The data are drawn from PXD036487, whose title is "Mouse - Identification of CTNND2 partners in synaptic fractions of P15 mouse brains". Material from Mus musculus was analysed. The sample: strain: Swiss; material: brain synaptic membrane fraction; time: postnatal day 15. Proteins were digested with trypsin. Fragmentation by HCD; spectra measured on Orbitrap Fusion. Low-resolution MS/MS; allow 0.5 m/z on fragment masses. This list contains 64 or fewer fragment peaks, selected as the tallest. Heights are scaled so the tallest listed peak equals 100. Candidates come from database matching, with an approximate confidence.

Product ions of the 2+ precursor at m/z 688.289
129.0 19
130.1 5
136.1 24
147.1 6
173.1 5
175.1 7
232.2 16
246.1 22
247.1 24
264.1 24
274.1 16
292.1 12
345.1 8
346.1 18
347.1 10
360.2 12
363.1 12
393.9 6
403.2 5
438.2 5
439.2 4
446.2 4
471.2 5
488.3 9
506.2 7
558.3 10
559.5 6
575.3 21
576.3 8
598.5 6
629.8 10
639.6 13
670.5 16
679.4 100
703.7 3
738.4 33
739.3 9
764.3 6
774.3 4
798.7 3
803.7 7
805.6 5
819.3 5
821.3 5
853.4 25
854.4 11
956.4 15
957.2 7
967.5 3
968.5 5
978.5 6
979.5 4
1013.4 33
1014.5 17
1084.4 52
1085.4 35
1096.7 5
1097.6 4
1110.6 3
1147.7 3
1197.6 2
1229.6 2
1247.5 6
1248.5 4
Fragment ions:
175.1 y1 +R
232.2 y2 +G
360.2 y3 +Q
488.3 y4 +Q
575.3 y5 +S
738.4 y6 +Y
853.4 y7 +D
956.4 y8 +C
1013.4 y9 +G
1084.4 y10 +A
1247.5 y11 +Y
292.1 b2 +QY
363.1 b3 +A
471.2 y4-NH3
558.3 y5-NH3
1229.6 y11-H2O
274.1 b2-H2O
345.1 b3-H2O
346.1 b3-NH3
403.2 b4-NH3
506.2 b5-NH3
264.1 a2
679.4 prec-H2O 2+
136.1 imm. Y
576.3 y5 M+1
739.3 y6 M+1
854.4 y7 M+1
957.2 y8 M+1
1014.5 y9 M+1
1085.4 y10 M+1
1248.5 y11 M+1
Interpretation: QYAGCDYSQQGR
Est. probability: 99%
Other possibilities: none
Mods: none | Formula: C56H82N18O21S | Intensity explained: 70% | Cleavages seen: 11 of 11 | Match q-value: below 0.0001 | From protein: Protein YIPF5 (Yipf5, Q9EQQ2) | Protein's organism: Mus musculus | Precursor neutral mass: 1374.563 Da